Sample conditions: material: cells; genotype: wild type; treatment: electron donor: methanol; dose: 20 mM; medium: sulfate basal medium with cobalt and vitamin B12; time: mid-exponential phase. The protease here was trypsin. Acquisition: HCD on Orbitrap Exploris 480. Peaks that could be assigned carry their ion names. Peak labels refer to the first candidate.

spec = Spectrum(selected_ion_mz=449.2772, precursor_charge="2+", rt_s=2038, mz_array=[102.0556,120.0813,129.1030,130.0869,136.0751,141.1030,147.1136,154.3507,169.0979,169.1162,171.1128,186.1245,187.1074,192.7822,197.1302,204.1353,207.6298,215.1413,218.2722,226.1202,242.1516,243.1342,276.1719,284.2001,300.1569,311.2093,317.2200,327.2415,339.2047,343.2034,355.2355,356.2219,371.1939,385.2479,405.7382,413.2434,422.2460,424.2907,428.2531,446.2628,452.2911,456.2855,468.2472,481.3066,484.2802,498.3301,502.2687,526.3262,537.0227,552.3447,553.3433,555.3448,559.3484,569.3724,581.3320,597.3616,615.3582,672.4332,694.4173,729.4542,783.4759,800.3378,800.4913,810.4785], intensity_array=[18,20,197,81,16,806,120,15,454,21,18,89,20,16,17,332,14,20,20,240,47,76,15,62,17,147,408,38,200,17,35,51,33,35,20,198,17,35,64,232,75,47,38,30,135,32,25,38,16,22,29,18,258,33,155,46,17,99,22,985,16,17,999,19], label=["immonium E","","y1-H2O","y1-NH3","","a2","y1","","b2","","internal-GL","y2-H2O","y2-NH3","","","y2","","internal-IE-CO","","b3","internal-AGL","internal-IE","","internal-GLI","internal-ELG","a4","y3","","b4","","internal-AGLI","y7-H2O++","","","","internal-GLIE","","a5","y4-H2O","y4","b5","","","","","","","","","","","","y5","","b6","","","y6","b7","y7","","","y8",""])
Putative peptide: PAGLIELGK 99%
Mods: none
Elemental formula: C41H72N10O12
Calculated monoisotopic mass: 896.5331 Da
Share of listed intensity explained: 88%
Backbone bonds with an ion: 8 of 8
Source protein: L-threonine dehydrogenase (C3Y92_00550, A0A4P6HFU0)
Location: 341-349
Peptide ends: one end was not made by the enzyme
Residues the ladder does not order: none